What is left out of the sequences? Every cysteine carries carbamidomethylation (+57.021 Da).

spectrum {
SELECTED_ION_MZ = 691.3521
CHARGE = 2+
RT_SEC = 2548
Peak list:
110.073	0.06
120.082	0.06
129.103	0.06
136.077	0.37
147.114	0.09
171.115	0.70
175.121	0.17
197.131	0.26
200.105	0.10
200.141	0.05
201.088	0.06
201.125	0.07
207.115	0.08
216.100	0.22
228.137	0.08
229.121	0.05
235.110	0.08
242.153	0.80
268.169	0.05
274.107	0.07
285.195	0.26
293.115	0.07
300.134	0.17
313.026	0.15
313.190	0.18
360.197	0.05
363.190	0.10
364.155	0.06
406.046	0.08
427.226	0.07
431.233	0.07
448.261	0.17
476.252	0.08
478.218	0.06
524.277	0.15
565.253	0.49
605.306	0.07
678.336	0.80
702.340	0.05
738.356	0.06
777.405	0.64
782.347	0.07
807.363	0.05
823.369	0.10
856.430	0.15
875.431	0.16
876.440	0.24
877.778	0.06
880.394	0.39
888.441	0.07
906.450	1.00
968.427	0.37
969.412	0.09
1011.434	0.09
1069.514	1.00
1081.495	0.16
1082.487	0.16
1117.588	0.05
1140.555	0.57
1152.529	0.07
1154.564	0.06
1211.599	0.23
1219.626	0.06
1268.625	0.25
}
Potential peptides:
#1 LGAAYEVLSDSEK - 99%
Monoisotopic mass: 1380.6773 Da | Matched intensity: 66% | Taxon: Homo sapiens
Peak identities: 129.103 (y1-18), 136.077 (imm Y), 147.114 (y1), 171.115 (b2), 200.105 (int(GAA)), 201.125 (int(LS)), 207.115 (int(AY-28)), 229.121 (int(EV)), 235.110 (int(AY)), 242.153 (b3), 285.195 (a4), 293.115 (int(YE)), 313.190 (b4), 363.190 (y3), 364.155 (int(AYE)), 448.261 (a5), 476.252 (b5), 478.218 (y4), 565.253 (y5), 678.336 (y6), 777.405 (y7), 888.441 (y8-18), 906.450 (y8), 1069.514 (y9), 1140.555 (y10), 1211.599 (y11), 1268.625 (y12)

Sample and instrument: organism=Homo sapiens. The spectra were recorded with HCD fragmentation.